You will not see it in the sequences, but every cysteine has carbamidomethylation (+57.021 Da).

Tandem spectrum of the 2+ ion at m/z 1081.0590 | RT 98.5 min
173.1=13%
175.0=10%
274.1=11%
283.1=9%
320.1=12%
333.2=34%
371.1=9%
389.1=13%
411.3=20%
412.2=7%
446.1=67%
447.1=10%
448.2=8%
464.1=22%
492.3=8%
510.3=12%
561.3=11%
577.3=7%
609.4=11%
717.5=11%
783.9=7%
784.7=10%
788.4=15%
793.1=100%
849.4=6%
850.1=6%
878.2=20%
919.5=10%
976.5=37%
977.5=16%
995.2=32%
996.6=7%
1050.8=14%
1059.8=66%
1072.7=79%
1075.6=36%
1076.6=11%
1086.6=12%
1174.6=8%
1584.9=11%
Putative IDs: {"(+43.01)-EFSGLPANKVVGMAGVLDSAR": "90%"}
Formula: C93H153N27O30S
Bonds covered: 15 of 20
Source protein: Malate dehydrogenase (mdh, A0A7Y7QVV7)
Precursor neutral mass: 2160.103 Da
Order taken from the database: P6-K9, G15-V16, S19-A20
Assignments: y16 2+ 793.1 | b4-H2O 446.1 | y10 976.5 | y11 1075.6 | y3 333.2 | y20 2+ 995.2 | b4 464.1 | y18 2+ 878.2 | y10 M+1 977.5 | y8 788.4 | b3-H2O 389.1 | b1 173.1 | b2 320.1 | b10 1086.6 | y11 M+1 1076.6 | y7 717.5 | y16 1584.9 | y5 561.3 | b4-H2O M+1 447.1 | y9 919.5 | y1 175.0 | y4 448.2 | y12 1174.6 | y16-H2O 2+ 783.9 | b5 577.3 | y17 2+ 849.4

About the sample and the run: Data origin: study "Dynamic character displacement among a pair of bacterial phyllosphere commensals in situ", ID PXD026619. Species listed for the study: Rhizobium sp. Leaf68 and Sphingomonas sp. Leaf257. Peptides were generated by digestion with trypsin. Which instrument and fragmentation? Orbitrap Fusion and HCD. Expect fragment mass errors of up to 0.5 m/z.